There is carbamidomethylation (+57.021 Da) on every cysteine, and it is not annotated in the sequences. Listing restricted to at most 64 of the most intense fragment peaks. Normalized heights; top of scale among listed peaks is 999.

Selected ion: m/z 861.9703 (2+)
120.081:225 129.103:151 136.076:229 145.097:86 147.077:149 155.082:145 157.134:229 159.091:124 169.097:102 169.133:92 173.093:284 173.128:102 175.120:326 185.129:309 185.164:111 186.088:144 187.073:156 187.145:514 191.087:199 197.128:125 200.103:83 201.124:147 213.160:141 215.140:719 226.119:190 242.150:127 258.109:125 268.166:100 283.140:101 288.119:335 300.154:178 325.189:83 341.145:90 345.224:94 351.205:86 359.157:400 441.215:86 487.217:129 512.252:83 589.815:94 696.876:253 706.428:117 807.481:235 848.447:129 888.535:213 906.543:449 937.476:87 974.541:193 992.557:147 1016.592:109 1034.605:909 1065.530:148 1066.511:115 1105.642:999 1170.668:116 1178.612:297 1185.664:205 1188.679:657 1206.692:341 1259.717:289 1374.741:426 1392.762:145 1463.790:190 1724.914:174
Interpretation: TLLQLHTVQATADALAG (prob. 0.99)
Theoretical neutral mass: 1721.9312 Da
Precursor mass error: -3.0 ppm
Matched intensity: 66%
Protein match: Exonuclease V subunit alpha (SRIMR7_33185, A0ABY3ZA34)
Protein positions: 833-849
Species: Streptomyces rimosus
Observed mass: 1721.926 Da
Labelled peaks:
120.081 225 none
129.103 151 none
136.076 229 none
145.097 86 int. AT-CO
147.077 149 y2
155.082 145 int. AT-H2O
157.134 229 int. AL-CO
159.091 124 none
169.097 102 none
169.133 92 none
173.093 284 int. AT
173.128 102 int. TV-CO
175.120 326 none
185.129 309 int. AL
185.164 111 none
186.088 144 none
187.073 156 int. AD
187.145 514 a2
191.087 199 none
197.128 125 b2-H2O
200.103 83 int. QA
201.124 147 int. TV
213.160 141 none
215.140 719 b2
226.119 190 none
242.150 127 y3-H2O
258.109 125 int. ADA
268.166 100 none
283.140 101 none
288.119 335 int. TAD
300.154 178 none
325.189 83 none
341.145 90 none
345.224 94 none
351.205 86 none
359.157 400 int. ATAD
441.215 86 none
487.217 129 none
512.252 83 none
589.815 94 none
696.876 253 b13 2+
706.428 117 b6
807.481 235 b7
848.447 129 none
888.535 213 b8-H2O
906.543 449 b8
937.476 87 none
974.541 193 none
992.557 147 none
1016.592 109 b9-H2O
1034.605 909 b9
1065.530 148 none
1066.511 115 none
1105.642 999 b10
1170.668 116 none
1178.612 297 none
1185.664 205 none
1188.679 657 b11-H2O
1206.692 341 b11
1259.717 289 b12-H2O
1374.741 426 b13-H2O
1392.762 145 b13
1463.790 190 b14
1724.914 174 none

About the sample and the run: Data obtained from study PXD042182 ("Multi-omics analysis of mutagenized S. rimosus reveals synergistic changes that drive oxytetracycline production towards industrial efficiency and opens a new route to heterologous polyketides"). The sample was obtained from Streptomyces rimosus subsp. rimosus. Protein cleavage by trypsin. The mass spectrometer used for acquisition was Q Exactive HF. Fragments with a clear isotope pattern were recalculated as singly charged ions.